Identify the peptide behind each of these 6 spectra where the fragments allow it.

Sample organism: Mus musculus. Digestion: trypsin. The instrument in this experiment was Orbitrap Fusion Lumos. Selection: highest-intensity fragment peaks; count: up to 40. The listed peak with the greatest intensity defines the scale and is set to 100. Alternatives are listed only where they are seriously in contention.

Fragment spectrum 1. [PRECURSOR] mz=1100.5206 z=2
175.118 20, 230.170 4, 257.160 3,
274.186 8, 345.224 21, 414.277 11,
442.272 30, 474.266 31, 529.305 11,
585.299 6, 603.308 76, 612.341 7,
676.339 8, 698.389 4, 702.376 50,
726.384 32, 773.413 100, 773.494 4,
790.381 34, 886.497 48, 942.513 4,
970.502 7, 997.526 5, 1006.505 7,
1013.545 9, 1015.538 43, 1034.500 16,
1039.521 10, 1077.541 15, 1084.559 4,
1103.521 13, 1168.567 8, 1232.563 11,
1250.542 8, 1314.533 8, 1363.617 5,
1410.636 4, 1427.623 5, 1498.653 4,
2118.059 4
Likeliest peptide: [+304.2071]-HSM[+15.9949]NPFC[+47.9847]EIAVEEAVR (40%)
Identified fragments:
* 175.118 = y1
* 274.186 = y2
* 345.224 = y3
* 474.266 = y4
* 603.308 = y5
* 702.376 = y6
* 773.413 = y7
* 886.497 = y8
* 1015.538 = y9
* 442.272 = b1
* 529.305 = b2
* 676.339 = b3
* 790.381 = b4
* 1034.500 = b6
* 1314.533 = b8
* 1427.623 = b9
* 1498.653 = b10
* 257.160 = y2-NH3
* 585.299 = y5-H2O
* 997.526 = y9-H2O
* 612.341 = b3-CH4SO
* 726.384 = b4-CH4SO
* 970.502 = b6-CH4SO
* 1250.542 = b8-CH4SO
* 1363.617 = b9-CH4SO
* 414.277 = a1
* 1006.505 = a6

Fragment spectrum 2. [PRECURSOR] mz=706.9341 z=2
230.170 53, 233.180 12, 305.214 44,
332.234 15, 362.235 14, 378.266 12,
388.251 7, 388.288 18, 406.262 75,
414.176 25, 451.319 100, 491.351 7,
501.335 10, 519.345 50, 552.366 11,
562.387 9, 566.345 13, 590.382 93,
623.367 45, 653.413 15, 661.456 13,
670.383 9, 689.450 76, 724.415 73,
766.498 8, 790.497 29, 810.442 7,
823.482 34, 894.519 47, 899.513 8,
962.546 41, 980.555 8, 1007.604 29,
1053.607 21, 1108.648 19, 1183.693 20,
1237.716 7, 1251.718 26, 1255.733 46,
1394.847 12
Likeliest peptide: [TMTpro]-TIAVTGDK[TMTpro] (99%)
Order not shown by the fragments: none
Identified fragments:
* 451.319 = y1
* 566.345 = y2
* 623.367 = y3
* 724.415 = y4
* 823.482 = y5
* 894.519 = y6
* 1007.604 = y7
* 406.262 = b1
* 519.345 = b2
* 590.382 = b3
* 689.450 = b4
* 790.497 = b5
* 962.546 = b7
* 501.335 = b2-H2O
* 378.266 = a1
* 491.351 = a2
* 562.387 = a3
* 661.456 = a4
* 305.214 = whole tag

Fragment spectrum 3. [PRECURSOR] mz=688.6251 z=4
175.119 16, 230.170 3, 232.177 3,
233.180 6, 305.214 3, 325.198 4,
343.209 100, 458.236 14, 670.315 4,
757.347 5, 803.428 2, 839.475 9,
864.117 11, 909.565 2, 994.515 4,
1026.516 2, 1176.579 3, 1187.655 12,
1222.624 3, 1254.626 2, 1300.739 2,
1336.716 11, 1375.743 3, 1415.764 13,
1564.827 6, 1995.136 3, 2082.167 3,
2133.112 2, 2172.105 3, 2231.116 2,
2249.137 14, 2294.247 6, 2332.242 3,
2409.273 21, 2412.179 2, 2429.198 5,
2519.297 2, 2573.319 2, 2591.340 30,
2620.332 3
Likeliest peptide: [TMTpro]-N[Deamidated]GK[TMTpro]YDLDFK[TMTpro]SPDDPAR (98%)
Order not shown by the fragments: G2-K3, Y4-D5, F8-K9, P11-D12, P14-A15
Identified fragments:
* 175.119 = y1
* 343.209 = y3
* 458.236 = y4
* 670.315 = y6
* 757.347 = y7
* 1336.716 = y9
* 1564.827 = y11
* 2332.242 = y15
* 909.565 = b3
* 1187.655 = b5
* 1300.739 = b6
* 1415.764 = b7
* 1995.136 = b9
* 2082.167 = b10
* 2294.247 = b12
* 2409.273 = b13
* 325.198 = y3-H2O
* 305.214 = whole tag

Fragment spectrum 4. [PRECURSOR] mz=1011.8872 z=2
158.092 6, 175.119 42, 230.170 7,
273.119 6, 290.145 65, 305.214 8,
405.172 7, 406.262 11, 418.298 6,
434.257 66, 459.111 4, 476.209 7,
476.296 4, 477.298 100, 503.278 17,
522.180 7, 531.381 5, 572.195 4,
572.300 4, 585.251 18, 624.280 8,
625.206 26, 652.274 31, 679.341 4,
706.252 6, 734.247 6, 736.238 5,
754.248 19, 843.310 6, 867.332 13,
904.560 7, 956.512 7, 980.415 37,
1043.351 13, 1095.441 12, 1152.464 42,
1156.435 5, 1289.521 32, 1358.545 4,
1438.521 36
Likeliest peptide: [+304.2071]-EC[+47.9847]C[+45.9877]HGDLLEC[+45.9877]ADDR (40%)
Identified fragments:
* 175.119 = y1
* 290.145 = y2
* 405.172 = y3
* 476.209 = y4
* 625.206 = y5
* 754.248 = y6
* 867.332 = y7
* 980.415 = y8
* 1095.441 = y9
* 1152.464 = y10
* 1289.521 = y11
* 1438.521 = y12
* 434.257 = b1
* 585.251 = b2
* 734.247 = b3
* 1043.351 = b6
* 1156.435 = b7
* 158.092 = y1-NH3
* 273.119 = y2-NH3
* 736.238 = y6-H2O
* 406.262 = a1
* 706.252 = a3
* 459.111 = internal-C[+45.9877]HGD
* 305.214 = whole tag

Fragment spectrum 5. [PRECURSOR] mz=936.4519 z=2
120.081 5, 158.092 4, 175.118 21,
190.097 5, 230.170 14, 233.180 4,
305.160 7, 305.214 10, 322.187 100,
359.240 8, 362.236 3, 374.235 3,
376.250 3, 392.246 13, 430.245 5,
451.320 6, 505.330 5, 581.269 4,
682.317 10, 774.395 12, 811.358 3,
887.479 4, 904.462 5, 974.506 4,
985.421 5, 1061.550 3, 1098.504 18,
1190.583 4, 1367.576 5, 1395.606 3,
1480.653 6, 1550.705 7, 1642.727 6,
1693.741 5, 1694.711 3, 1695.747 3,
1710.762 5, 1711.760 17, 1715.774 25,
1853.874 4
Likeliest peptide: [TMTpro]-SLGD[Dehydrated]DISSETSGDFR (45%) or [TMTpro]-SLGDD[Dehydrated]ISSETSGDFR (45%)
The fragments leave the site open.
Identified fragments, taking the likeliest candidate:
* 175.118 = y1
* 322.187 = y2
* 581.269 = y5
* 682.317 = y6
* 811.358 = y7
* 985.421 = y9
* 1098.504 = y10
* 1367.576 = y13
* 1480.653 = y14
* 392.246 = b1
* 505.330 = b2
* 774.395 = b5
* 887.479 = b6
* 974.506 = b7
* 1061.550 = b8
* 1190.583 = b9
* 1550.705 = b13
* 158.092 = y1-NH3
* 305.160 = y2-NH3
* 120.081 = F immonium
* 305.214 = whole tag

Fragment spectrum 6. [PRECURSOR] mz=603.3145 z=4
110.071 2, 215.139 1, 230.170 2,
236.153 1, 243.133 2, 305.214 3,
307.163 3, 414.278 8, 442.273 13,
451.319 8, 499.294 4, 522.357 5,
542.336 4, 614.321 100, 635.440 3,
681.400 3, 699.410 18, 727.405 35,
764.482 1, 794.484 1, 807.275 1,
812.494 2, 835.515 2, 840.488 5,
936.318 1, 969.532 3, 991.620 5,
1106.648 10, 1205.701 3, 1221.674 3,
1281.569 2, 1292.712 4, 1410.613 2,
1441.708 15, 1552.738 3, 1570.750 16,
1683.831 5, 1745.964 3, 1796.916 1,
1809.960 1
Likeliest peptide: [+304.2071]-HGDLLEC[+45.9877]ADDRAELAK[+304.2071] (90%)
Identified fragments:
* 451.319 = y1
* 522.357 = y2
* 635.440 = y3
* 764.482 = y4
* 835.515 = y5
* 991.620 = y6
* 1106.648 = y7
* 1221.674 = y8
* 1292.712 = y9
* 1441.708 = y10
* 1570.750 = y11
* 1683.831 = y12
* 1796.916 = y13
* 442.273 = b1
* 499.294 = b2
* 614.321 = b3
* 727.405 = b4
* 840.488 = b5
* 969.532 = b6
* 1552.738 = y11-H2O
* 414.278 = a1
* 699.410 = a4
* 812.494 = a5
* 215.139 = internal-LE-CO
* 243.133 = internal-LE
* 110.071 = H immonium
* 305.214 = whole tag